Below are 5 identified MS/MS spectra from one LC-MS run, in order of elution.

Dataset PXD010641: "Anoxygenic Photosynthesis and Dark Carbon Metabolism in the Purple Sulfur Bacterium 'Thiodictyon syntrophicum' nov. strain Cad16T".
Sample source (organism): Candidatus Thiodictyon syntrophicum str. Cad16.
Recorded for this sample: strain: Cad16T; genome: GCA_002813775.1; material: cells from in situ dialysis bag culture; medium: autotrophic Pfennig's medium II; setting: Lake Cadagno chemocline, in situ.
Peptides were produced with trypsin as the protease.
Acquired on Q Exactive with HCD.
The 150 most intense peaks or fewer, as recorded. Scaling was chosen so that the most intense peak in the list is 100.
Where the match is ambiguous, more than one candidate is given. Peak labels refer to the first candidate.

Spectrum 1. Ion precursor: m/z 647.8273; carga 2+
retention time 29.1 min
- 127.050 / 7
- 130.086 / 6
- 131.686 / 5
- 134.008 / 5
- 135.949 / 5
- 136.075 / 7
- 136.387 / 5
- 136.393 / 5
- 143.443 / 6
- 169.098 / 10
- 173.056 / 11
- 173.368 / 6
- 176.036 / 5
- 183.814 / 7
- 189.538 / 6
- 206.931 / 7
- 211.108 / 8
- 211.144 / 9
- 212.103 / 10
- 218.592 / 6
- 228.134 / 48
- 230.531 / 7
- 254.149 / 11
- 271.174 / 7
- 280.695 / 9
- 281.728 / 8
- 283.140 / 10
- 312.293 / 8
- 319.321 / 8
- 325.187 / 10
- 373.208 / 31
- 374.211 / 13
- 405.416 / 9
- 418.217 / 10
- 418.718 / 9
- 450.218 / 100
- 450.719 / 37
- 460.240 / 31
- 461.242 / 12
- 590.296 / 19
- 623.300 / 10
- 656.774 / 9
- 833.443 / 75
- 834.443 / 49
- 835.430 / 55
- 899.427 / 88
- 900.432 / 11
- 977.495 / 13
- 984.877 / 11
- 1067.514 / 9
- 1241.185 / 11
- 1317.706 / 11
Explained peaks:
130.086 y1-NH3
211.108 b2-NH3
228.134 b2
283.140 NPA internal
325.187 b3
418.217 y8-CH4SO 2+
418.718 y8-CH4SO 2+ isotope
450.218 y8 2+
450.719 y8 2+ isotope
590.296 y5
835.430 y8-CH4SO
899.427 y8
900.432 y8 isotope
1067.514 y10
Best match: LNPAPPDPM(+15.99)QAK 90%
Chemical formula: C56H91N15O18S
Backbone bonds with an ion: 4 of 11
Protein: Membrane protein insertase YidC (yidC, A0A2K8UGD0)
Organism: Candidatus Thiodictyon
Measured neutral mass: 1293.640 Da

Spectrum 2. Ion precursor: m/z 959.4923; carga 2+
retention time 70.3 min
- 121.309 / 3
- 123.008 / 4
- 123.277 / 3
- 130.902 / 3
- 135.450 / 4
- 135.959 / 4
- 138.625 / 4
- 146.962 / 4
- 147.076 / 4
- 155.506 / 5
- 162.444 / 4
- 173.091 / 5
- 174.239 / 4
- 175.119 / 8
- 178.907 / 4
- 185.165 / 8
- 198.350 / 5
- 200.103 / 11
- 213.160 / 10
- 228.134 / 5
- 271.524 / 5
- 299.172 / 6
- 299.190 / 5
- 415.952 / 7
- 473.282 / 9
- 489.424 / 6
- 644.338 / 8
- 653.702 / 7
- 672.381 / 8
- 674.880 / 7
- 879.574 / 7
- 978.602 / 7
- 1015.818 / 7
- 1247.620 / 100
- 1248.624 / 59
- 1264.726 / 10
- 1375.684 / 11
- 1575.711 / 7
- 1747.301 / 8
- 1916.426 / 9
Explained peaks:
175.119 y1
185.165 a2
200.103 AQ internal
213.160 b2
299.172 VAQ internal
473.282 y4
672.381 y6
1247.620 y10
1248.624 y10 isotope
1375.684 y11
Best match: LVAQMQPWYEAQGLQR 90%
Chemical formula: C86H132N24O24S
Backbone bonds with an ion: 6 of 15
Protein: Glycosyl hydrolase family 57 (THSYN_28260, A0A2K8UFX4)
Organism: Candidatus Thiodictyon
Measured neutral mass: 1916.970 Da

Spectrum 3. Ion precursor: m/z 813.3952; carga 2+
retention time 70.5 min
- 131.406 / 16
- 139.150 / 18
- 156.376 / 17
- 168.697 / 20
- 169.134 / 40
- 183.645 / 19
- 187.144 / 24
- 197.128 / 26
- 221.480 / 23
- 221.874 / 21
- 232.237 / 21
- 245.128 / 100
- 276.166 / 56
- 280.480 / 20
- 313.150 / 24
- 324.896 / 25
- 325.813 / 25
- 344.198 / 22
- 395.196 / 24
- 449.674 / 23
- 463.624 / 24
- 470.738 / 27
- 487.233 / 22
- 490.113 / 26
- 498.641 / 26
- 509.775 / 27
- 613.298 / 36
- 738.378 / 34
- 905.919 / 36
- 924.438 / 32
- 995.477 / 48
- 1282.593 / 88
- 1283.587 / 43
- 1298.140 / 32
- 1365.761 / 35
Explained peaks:
245.128 b2
276.166 y2
344.198 b3
613.298 b6-H2O
738.378 y6
924.438 y8
995.477 y9
1282.593 y12
1283.587 y12 isotope
Best match: FPVSEAAADTVFDTR 90%
Chemical formula: C72H108N18O25
Backbone bonds with an ion: 6 of 14
Protein: Phospho-2-dehydro-3-deoxyheptonate aldolase (THSYN_05935, A0A2K8U4S1)
Organism: Candidatus Thiodictyon
Measured neutral mass: 1624.776 Da

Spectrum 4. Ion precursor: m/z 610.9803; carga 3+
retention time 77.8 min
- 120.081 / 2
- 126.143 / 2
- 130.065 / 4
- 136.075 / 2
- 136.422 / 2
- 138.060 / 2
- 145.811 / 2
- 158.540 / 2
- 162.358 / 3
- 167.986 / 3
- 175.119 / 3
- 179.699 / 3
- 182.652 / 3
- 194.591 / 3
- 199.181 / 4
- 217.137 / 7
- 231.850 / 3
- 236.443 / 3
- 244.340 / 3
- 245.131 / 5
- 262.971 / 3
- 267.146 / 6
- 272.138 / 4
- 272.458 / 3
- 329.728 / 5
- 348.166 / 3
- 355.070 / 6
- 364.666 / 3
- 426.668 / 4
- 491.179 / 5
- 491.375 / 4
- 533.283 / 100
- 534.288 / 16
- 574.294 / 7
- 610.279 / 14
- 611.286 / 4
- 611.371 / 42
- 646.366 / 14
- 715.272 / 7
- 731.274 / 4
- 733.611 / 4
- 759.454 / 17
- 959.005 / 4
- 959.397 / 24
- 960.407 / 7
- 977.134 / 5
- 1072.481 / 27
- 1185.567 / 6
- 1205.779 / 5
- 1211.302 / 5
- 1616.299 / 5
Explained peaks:
120.081 imm(F)
175.119 y1
217.137 a2
245.131 b2
267.146 y4 2+
272.138 y2-NH3
533.283 y4
534.288 y4 isotope
646.366 y5
759.454 y6
959.397 b8
960.407 b8 isotope
1072.481 b9
1185.567 b10
Best match: MLIDHM(+15.99)SDILLPFNR 90%
Chemical formula: C81H131N21O23S2
Backbone bonds with an ion: 6 of 14
Protein: UDP-N-acetylglucosamine 2-epimerase (Non-hydrolyzing) (THSYN_28790, A0A2K8UG42)
Organism: Candidatus Thiodictyon
Measured neutral mass: 1829.919 Da

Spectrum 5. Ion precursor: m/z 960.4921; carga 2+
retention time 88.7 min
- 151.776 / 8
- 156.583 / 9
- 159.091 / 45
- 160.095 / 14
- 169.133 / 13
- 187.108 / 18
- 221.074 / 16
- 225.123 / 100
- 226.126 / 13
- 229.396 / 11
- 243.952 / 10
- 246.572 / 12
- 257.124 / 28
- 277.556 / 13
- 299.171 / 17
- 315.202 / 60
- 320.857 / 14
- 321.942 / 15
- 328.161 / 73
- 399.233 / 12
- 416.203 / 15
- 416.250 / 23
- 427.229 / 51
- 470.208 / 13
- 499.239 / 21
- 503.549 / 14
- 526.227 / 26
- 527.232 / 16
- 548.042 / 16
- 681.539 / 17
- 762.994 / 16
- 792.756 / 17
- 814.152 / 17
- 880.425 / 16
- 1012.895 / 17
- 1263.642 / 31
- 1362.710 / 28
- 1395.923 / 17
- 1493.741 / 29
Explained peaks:
159.091 imm(W)
160.095 imm(W) isotope
257.124 b3
299.171 QAV internal
315.202 y3
328.161 b4
399.233 a5
416.250 y4
427.229 b5
1263.642 y12
1362.710 y13
1493.741 y14
Best match: GAQAVMVFDTWGGALTPAK 90%
Chemical formula: C87H134N22O25S
Backbone bonds with an ion: 7 of 18
Protein: Uroporphyrinogen decarboxylase (hemE, A0A2K8U868)
Organism: Candidatus Thiodictyon
Measured neutral mass: 1918.970 Da